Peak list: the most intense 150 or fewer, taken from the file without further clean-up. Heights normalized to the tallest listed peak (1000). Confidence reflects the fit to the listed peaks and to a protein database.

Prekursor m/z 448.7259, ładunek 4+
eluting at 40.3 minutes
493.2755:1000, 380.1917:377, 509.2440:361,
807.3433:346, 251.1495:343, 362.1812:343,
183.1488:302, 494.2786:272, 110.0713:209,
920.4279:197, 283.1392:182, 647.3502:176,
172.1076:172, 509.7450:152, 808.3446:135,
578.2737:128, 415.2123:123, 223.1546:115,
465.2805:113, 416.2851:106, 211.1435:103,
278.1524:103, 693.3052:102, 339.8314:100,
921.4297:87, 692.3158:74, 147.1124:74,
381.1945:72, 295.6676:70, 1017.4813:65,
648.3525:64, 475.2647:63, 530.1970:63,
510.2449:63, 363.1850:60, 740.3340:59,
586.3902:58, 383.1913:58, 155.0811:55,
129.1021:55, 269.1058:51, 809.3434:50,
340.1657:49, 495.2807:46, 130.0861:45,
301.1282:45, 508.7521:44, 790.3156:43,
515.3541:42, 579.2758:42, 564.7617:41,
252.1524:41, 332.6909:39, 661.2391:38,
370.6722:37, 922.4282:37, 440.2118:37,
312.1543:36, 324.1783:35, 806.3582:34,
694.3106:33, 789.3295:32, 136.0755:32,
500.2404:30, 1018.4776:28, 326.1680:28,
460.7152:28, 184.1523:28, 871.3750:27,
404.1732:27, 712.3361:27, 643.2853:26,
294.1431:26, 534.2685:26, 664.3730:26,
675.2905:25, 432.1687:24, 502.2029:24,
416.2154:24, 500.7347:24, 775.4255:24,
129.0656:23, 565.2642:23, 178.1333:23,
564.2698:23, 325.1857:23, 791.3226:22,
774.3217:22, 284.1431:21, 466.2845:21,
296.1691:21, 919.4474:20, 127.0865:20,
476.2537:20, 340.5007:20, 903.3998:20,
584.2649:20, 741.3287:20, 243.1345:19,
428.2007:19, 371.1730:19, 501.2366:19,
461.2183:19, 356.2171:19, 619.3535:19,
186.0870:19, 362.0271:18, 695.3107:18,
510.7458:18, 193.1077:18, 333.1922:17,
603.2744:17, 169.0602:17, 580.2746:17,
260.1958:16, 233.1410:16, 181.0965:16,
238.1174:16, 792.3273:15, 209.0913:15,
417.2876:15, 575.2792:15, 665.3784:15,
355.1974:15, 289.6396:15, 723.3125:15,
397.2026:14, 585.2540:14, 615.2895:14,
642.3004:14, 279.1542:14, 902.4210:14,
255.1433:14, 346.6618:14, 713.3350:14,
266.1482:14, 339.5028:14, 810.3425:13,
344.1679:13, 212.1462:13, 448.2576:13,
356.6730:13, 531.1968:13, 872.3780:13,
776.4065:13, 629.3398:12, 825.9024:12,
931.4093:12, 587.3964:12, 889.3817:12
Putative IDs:
1) HLELPGQPLN(+0.98)NYHMK - 0.90
2) HLELPGQPLNN(+0.98)YHMK - 0.10
The doubt is over which residue is modified.
Precursor mass error: -1.6 ppm
Matched intensity: 81%
Backbone bonds with an ion: 13 of 14
Measured neutral mass: 1790.874 Da
Order not shown by the fragments: H1-L2
Fragment annotation for the leading candidate:
110.0713 → immonium H
127.0865 → internal PG-CO
129.1021 → y1-H2O
130.0861 → y1-NH3
136.0755 → immonium Y
147.1124 → y1
155.0811 → internal PG
183.1488 → internal LP-CO
184.1523 → internal LP-CO 13C
186.0870 → internal GQ
211.1435 → internal LP
212.1462 → internal LP 13C
223.1546 → a2
233.1410 → b2-H2O
243.1345 → internal LE
251.1495 → b2
252.1524 → b2 13C
269.1058 → internal HM
278.1524 → y2
279.1542 → y2 13C
283.1392 → internal PGQ
284.1431 → internal PGQ 13C
289.6396 → y4++
295.6676 → b5++
296.1691 → b5++ 13C
301.1282 → internal YH
324.1783 → b6++
326.1680 → internal PLN(+0.98)
339.8314 → y8+++
340.1657 → y8+++ 13C
340.5007 → y8+++ 13C2
346.6618 → y5++
356.2171 → internal LEL
362.1812 → b3-H2O
363.1850 → b3-H2O 13C
380.1917 → b3
381.1945 → b3 13C
397.2026 → y3-H2O
404.1732 → y6++
415.2123 → y3
416.2154 → y3 13C
432.1687 → internal YHM
440.2118 → internal PLN(+0.98)N
460.7152 → y7++
461.2183 → y7++ 13C
465.2805 → a4
466.2845 → a4 13C
475.2647 → b4-H2O
493.2755 → b4
494.2786 → b4 13C
495.2807 → b4 13C2
500.7347 → y8-NH3++
501.2366 → y8-NH3++ 13C
509.2440 → y8++
509.7450 → y8++ 13C
510.2449 → y8++ 13C2
510.7458 → y8++ 13C3
530.1970 → internal N(+0.98)NYH
531.1968 → internal N(+0.98)NYH 13C
564.7617 → y9-NH3++
565.2642 → y9-NH3++ 13C
578.2737 → y4
579.2758 → y4 13C
580.2746 → y4 13C2
603.2744 → internal PLN(+0.98)NY
619.3535 → a6
629.3398 → b6-H2O
647.3502 → b6
648.3525 → b6 13C
675.2905 → y5-NH3
692.3158 → y5
740.3340 → internal PLN(+0.98)NYH
790.3156 → y6-NH3
791.3226 → y6-NH3 13C
792.3273 → y6-NH3 13C2
807.3433 → y6
808.3446 → y6 13C
809.3434 → y6 13C2
810.3425 → y6 13C3
903.3998 → y7-NH3
920.4279 → y7
921.4297 → y7 13C
922.4282 → y7 13C2
1017.4813 → y8
1018.4776 → y8 13C

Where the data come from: The specimen is from Homo sapiens. Proteins were digested with trypsin. Spectra were acquired by HCD fragmentation.